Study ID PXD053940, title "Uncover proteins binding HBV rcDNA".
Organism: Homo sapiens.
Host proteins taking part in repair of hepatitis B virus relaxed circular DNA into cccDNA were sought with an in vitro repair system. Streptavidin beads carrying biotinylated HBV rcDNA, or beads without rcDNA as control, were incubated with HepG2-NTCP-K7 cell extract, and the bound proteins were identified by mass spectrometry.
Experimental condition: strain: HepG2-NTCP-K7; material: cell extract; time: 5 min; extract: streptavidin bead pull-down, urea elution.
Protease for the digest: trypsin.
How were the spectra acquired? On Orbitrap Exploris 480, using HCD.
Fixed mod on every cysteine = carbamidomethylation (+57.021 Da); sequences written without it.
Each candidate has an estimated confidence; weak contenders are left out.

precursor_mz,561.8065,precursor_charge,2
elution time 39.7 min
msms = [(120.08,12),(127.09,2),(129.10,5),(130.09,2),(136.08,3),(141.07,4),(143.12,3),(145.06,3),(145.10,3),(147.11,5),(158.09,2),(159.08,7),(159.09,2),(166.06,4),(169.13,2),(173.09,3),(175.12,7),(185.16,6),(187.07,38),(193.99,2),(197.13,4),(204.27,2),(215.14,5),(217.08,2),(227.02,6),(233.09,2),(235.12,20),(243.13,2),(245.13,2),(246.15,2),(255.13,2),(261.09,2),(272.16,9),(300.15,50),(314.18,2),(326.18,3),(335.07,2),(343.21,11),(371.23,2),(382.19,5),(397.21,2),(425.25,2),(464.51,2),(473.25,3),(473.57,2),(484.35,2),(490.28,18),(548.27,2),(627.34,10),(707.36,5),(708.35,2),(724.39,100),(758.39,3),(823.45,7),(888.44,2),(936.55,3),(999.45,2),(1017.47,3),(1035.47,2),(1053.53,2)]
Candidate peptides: {"GELVPHFPAR": 0.99}
Modified residues: none
Formula: C52H79N15O13
Monoisotopic mass: 1121.5982 Da
Share of listed intensity explained: 78%
Cleavages seen: 8 of 9
Source protein: Filamin-B (FLNB, O75369)
Protein positions: 1210-1219
Organism: Homo sapiens
Neutral mass: 1121.598 Da
Termini: one end was not made by the enzyme
Order not shown by the fragments: G1-E2
Matched peaks:
imm F	120.08
y1-NH3	158.09
a2	159.08
VP-CO internal	169.13
y1	175.12
b2	187.07
VP internal	197.13
EL-CO internal	215.14
PH internal	235.12
EL internal	243.13
FP internal	245.13
y2	246.15
a3	272.16
b3	300.15
y3-NH3	326.18
y3	343.21
PHF internal	382.19
y4-NH3	473.25
y4	490.28
y5	627.34
y6-NH3	707.36
y6	724.39
y7	823.45
y8	936.55